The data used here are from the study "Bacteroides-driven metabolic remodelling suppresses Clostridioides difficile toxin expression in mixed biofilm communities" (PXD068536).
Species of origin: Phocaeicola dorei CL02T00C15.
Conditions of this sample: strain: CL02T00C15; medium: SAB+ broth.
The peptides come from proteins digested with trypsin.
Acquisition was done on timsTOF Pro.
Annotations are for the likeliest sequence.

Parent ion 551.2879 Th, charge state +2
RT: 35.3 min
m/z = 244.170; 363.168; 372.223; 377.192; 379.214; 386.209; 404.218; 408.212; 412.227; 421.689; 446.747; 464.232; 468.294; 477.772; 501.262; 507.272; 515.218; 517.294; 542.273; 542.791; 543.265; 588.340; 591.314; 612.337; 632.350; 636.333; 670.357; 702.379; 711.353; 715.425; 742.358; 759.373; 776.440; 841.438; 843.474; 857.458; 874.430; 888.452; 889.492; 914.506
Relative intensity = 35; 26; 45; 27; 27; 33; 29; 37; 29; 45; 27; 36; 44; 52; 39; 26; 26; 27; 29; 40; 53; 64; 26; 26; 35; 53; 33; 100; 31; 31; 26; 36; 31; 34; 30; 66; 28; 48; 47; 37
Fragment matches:
404.218 y3 +EQK
517.294 y4 +I
588.340 y5 +A
702.379 y6 +N
888.452 y7 +W
386.209 y3-H2O
542.273 prec-H2O(2+)
Proposed peptide: VNWNAIEQK (secure)
Calculated monoisotopic mass: 1100.5615 Da
Intensity explained: 22%
Cleavages seen: 5 of 8
Neutral mass: 1100.561 Da